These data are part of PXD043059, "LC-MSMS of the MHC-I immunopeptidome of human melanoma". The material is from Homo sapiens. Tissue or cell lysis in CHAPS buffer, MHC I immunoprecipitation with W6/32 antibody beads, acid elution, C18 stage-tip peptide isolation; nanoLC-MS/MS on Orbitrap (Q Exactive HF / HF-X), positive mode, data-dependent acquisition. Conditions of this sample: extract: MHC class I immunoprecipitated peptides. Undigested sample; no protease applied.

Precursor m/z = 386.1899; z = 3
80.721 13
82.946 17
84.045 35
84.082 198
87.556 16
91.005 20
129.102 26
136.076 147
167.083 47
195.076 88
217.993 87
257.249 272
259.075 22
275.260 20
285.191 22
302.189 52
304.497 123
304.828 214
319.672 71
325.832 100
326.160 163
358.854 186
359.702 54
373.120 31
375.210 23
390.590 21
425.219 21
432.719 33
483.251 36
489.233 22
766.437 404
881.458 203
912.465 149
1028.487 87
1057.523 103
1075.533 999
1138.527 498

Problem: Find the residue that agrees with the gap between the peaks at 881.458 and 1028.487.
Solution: The observed gap, 147.029, agrees with the residue mass of methionine (M) with oxidation, 147.035.

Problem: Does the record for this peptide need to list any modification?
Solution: Yep: oxidation on M2.

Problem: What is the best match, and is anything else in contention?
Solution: {"QM[Oxidation]DKGRRSY": 0.99}

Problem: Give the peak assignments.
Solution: 84.045 (imm. Q-NH3) | 84.082 (imm. K-NH3) | 136.076 (imm. Y) | 259.075 (b2-NH3) | 319.672 (y5^2) | 373.120 (b3-H2O) | 375.210 (y6-NH3^2) | 425.219 (y3) | 432.719 (y7-NH3^2) | 766.437 (y6) | 881.458 (y7) | 1028.487 (y8)

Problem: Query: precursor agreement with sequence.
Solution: With a calculated m/z of 386.1891, the error comes to +2.1 ppm.

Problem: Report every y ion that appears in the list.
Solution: y3, y5, y6, y7 and y8.